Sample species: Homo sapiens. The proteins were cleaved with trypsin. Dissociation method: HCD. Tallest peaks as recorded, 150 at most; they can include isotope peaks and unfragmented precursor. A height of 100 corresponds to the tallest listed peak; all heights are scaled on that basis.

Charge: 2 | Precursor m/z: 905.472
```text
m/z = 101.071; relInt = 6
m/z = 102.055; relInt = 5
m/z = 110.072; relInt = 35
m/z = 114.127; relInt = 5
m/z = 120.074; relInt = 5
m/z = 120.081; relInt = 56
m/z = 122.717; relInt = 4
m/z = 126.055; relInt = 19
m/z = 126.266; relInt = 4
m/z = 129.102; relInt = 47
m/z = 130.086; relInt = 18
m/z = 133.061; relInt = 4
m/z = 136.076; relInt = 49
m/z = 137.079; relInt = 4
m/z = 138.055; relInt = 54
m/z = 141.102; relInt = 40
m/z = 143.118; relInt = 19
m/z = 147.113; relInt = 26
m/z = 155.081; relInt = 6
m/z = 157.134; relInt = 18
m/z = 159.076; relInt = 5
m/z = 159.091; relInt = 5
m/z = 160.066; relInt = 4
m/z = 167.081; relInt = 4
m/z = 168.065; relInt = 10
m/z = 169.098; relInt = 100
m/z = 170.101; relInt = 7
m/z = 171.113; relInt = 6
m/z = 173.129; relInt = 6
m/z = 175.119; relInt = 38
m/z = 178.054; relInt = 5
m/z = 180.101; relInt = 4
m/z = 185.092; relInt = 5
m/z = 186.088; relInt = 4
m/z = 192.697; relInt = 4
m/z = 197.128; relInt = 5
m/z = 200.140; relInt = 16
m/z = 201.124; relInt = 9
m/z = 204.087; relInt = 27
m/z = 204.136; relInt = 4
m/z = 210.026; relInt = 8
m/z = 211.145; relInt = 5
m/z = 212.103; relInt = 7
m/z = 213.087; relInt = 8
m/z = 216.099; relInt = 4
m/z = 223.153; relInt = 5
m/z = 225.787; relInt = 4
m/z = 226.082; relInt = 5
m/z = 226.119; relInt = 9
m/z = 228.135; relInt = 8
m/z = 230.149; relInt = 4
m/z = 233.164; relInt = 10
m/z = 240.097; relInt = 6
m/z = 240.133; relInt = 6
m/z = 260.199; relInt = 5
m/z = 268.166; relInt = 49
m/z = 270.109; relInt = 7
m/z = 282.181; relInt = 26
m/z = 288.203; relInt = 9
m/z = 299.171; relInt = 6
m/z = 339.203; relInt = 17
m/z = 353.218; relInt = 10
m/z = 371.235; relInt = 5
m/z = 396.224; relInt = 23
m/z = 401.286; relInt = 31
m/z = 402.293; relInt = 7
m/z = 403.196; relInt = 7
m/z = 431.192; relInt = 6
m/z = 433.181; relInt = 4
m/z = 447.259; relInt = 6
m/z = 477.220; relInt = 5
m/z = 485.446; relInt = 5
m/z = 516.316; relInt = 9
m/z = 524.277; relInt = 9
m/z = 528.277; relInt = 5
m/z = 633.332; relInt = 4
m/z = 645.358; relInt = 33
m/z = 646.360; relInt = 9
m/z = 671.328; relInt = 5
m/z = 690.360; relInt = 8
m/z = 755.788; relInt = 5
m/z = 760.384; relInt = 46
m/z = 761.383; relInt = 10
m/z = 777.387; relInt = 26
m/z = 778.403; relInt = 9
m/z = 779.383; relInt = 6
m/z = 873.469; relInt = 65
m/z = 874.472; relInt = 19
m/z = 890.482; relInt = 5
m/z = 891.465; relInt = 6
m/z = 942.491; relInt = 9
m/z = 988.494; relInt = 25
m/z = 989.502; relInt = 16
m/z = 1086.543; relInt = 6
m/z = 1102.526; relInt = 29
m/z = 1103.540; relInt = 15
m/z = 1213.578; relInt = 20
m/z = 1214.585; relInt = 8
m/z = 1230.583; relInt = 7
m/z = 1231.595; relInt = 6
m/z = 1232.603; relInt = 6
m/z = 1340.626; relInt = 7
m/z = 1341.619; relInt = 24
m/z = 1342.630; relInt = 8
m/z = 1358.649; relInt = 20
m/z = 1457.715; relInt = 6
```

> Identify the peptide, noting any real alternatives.
ALPAVQQNN[Deamidated]LDEDLIR
ID confidence: firm, 98%

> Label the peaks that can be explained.
y7: 873.469
int. PAV: 268.166
y6: 760.384
y1: 175.119
y5: 645.358
y3: 401.286
y9: 1102.526
b3: 282.181
y8: 988.494
y11-17: 1341.619
int. PAVQ: 396.224
y10-17: 1213.578
y11: 1358.649
y7 iso1: 874.472
a2: 157.134
y8 iso1: 989.502
b4: 353.218
y6 iso1: 761.383
y4: 516.316
y2: 288.203
y5 iso1: 646.360
y10-17 iso1: 1214.585
y11-17 iso1: 1342.630
y11-18: 1340.626
y10: 1230.583
y3 iso1: 402.293
int. AVQ: 299.171
y12: 1457.715
Q immonium: 101.071
y10 iso2: 1232.603
y10 iso1: 1231.595
E immonium: 102.055

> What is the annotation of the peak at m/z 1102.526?
m/z 1102.526 is labelled y9, which refers to the last 9 residues (NNLDEDLIR), charge 1+.

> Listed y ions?
y1, y2, y3, y4, y5, y6, y7, y8, y9, y10, y11 and y12.